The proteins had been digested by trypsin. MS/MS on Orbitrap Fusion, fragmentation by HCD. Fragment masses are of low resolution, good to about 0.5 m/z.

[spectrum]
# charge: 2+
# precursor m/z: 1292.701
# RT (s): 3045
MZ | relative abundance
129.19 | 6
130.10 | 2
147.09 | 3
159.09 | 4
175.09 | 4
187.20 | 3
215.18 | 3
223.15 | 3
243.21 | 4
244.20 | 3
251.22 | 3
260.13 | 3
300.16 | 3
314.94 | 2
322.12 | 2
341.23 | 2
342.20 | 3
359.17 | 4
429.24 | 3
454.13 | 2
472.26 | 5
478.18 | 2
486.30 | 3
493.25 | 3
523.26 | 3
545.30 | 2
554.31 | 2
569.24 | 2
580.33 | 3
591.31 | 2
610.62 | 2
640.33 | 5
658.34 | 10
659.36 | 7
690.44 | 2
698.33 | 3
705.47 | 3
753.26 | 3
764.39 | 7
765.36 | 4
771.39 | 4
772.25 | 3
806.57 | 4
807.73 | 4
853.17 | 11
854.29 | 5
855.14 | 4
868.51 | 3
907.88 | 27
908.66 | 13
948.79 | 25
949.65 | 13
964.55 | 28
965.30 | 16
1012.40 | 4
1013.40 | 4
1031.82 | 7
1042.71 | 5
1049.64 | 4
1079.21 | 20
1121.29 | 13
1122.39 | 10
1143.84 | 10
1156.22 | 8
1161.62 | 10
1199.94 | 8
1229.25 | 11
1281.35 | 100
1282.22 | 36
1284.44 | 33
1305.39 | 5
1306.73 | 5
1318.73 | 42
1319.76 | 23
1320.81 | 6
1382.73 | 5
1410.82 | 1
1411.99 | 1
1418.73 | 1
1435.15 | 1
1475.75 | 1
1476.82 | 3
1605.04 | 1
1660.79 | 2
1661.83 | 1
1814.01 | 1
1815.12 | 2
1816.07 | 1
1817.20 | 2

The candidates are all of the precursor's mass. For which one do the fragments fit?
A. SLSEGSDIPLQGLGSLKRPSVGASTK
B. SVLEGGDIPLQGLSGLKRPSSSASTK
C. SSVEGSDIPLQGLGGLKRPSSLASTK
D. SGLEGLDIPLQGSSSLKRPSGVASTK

B.

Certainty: almost certain
Peak identities: 129.19: y1-H2O, 147.09: y1, 159.09: a2, 187.20: b2, 300.16: b3, 429.24: b4, 486.30: b5, 493.25: y5, 580.33: y6, 640.33: b7-H2O, 658.34: b7, 753.26: b8-H2O, 764.39: y8, 765.36: y8 13C, 771.39: b8, 868.51: b9, 907.88: y18++, 964.55: y19++ or b10-NH3, 1161.62: y11